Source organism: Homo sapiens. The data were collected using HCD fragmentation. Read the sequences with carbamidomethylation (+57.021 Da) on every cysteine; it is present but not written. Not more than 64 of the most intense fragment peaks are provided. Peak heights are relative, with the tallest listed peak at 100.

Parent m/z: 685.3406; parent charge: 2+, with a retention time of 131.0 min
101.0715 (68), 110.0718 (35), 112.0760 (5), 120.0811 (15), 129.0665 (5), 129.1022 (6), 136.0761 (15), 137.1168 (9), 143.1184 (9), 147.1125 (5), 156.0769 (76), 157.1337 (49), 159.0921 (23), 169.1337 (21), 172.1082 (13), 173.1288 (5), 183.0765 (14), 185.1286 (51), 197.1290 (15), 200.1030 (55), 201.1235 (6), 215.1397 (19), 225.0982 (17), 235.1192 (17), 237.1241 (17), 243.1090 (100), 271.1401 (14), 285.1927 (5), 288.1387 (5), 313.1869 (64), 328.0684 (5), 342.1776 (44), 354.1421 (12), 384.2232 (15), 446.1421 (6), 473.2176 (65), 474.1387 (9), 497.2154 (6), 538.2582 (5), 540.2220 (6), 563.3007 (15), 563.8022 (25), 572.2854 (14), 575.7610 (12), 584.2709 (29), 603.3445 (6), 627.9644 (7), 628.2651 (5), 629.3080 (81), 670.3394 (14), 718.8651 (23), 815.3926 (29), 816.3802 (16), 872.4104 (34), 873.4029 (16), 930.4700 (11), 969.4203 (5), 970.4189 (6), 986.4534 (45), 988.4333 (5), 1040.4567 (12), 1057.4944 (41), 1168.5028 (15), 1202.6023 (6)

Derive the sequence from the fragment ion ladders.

Precursor (2+) at m/z 685.3406: neutral mass 1368.667 Da.

The y ions, taken from the C-terminus, build up from water plus a proton (19.018):
y1 156.0769: +137.0591 = H
y2 243.1090: +87.0321 = S
y3 342.1776: +99.0686 = V
y4 473.2176: +131.0400 = M
y5 572.2854: +99.0678 = V
y6 629.3080: +57.0226 = G
y7 815.3926: +186.0846 = W
y8 872.4104: +57.0178 = G
y9 986.4534: +114.0430 = N
y10 1057.4944: +71.0410 = A
What remains between the final y ion and the whole peptide (MH+)? 312.18 = a gap of unknown composition

b ladder from the N-terminus, baseline proton = 1.007:
b2 185.1286: +184.1213 = a gap that could be A + L/I
b3 313.1869: +128.0583 = Q
b4 384.2232: +71.0363 = A

Putting the steps together: <184.1213>QANGWGVMVSH. This is not a full sequence.

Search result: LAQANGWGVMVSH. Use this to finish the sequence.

184.1213 Da is LA, whose residues add up to 184.121.
Calculated mass 1368.661 Da; observed 1368.667 Da.

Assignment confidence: 99%
Assignments: 101.0715 [imm(Q)]; 110.0718 [imm(H)]; 156.0769 [y(1)]; 157.1337 [a(2)]; 159.0921 [imm(W)]; 172.1082 [AQ-CO internal]; 185.1286 [b(2)]; 200.1030 [AQ internal]; 225.0982 [y(2)-H2O]; 243.1090 [y(2)]; 271.1401 [AQA internal]; 285.1927 [a(3)]; 288.1387 [GVM internal]; 313.1869 [b(3)]; 342.1776 [y(3)]; 384.2232 [b(4)]; 473.2176 [y(4)]; 538.2582 [b(6)-NH3]; 572.2854 [y(5)]; 584.2709 [y(11)-H2O++]; 629.3080 [y(6)]; 815.3926 [y(7)]; 872.4104 [y(8)]; 969.4203 [y(9)-NH3]; 970.4189 [y(9)-NH3 M+1]; 986.4534 [y(9)]; 1040.4567 [y(10)-NH3]; 1057.4944 [y(10)]